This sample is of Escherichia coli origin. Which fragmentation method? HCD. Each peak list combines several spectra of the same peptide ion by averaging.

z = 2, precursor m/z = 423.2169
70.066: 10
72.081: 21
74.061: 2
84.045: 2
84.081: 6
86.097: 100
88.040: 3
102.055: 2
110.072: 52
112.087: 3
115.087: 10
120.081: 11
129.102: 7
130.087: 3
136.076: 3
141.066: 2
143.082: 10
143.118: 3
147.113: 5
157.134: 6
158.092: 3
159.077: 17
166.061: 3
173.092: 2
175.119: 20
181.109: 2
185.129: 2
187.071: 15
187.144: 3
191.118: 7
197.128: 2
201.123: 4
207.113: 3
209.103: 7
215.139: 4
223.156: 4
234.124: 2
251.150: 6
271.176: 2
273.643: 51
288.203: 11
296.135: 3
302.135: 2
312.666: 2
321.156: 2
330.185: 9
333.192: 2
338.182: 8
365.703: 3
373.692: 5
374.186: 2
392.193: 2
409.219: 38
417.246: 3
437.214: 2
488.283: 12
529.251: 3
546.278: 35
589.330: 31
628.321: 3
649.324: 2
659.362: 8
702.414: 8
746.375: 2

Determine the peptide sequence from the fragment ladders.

The neutral mass calculated from the precursor m/z 423.2169 and charge 2+ is 844.419 Da.

The y ions, taken from the C-terminus, build up from water plus a proton (19.018):
y1 175.119: +156.101 = R
y2 338.182: +163.063 = Y
y3 409.219: +71.037 = A
y4 546.278: +137.059 = H
y5 659.362: +113.084 = L/I
From the final y ion to the whole peptide (MH+): 186.06 = a gap that may be W, or A + D, or E + G (this step gives no order)

Starting from a proton (1.007), the b series reads from the N-terminus:
b? 187.071: +186.064 = a gap that may be W, or A + D, or E + G (this step gives no order)
b? 437.214: +250.143 = a gap that may be H + L/I (this step gives no order)
(MH+ - H2O) less the final b ion: 390.20 = unidentified residues

Combined: <186.064>LHAYR. These steps give only the mass of each gap. Mass does not tell L from I, so L stands for either.

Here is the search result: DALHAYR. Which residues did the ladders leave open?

186.064 Da is DA, whose residues add up to 186.064.
Total: 844.419 Da calculated, 844.419 Da from the precursor.

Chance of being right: 0.99
Peak annotations: imm. L/I 86.097; a1 88.040; imm. H 110.072; imm. R-NH3 112.087; imm. Y 136.076; internal AL-CO 157.134; y1-NH3 158.092; a2 159.077; y1 175.119; internal HA-CO 181.109; internal AL 185.129; b2 187.071; internal HA 209.103; internal LH-CO 223.156; internal LH 251.150; y4++ 273.643; y2-NH3 321.156; y5++ 330.185; y2 338.182; y6++ 365.703; y3-NH3 392.193; y3 409.219; b4 437.214; y4-NH3 529.251; y4 546.278; y5 659.362